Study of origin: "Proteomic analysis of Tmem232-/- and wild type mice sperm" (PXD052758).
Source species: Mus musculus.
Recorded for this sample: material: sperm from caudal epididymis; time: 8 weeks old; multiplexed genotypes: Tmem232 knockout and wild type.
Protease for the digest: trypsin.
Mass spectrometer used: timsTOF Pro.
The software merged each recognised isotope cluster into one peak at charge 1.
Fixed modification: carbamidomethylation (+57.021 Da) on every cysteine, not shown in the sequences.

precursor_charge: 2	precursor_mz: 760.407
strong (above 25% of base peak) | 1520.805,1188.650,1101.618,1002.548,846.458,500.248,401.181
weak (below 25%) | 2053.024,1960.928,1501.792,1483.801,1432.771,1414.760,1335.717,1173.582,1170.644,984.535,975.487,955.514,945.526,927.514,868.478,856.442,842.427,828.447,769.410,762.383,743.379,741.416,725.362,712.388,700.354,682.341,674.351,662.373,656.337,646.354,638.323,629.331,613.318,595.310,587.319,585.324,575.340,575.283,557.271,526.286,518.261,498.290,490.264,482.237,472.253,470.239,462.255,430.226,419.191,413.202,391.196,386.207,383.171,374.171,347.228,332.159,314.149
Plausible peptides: {"SPFSVGVSPSLDLSK": "high"}
Modifications: none
Molecular formula: C68H110N16O23
Bonds covered: 11 of 14
Species: Mus musculus
Neutral mass: 1518.799 Da
Order not fixed by the main ion series: S8-P9, L13-K15
Ions assigned:
314.149,b(3)-H2O
332.159,b(3)
347.228,y(3)
391.196,a(4)
401.181,b(4)-H2O
413.202,int(PSLD)
419.191,b(4)
462.255,y(4)
490.264,a(5)
500.248,b(5)-H2O
518.261,b(5)
526.286,int(PSLDL)
557.271,b(6)-H2O
575.283,b(6)
575.340,y(5)
587.319,int(PFSVGV)
613.318,int(PSLDLS)
646.354,a(7)
656.337,b(7)-H2O
662.373,y(6)
674.351,b(7)
741.416,y(7)-H2O
743.379,b(8)-H2O
828.447,y(8)-H2O
846.458,y(8)
927.514,y(9)-H2O
945.526,y(9)
984.535,y(10)-H2O
1002.548,y(10)
1101.618,y(11)
1170.644,y(12)-H2O
1173.582,b(12)
1188.650,y(12)
1335.717,y(13)
1414.760,y(14)-H2O
1432.771,y(14)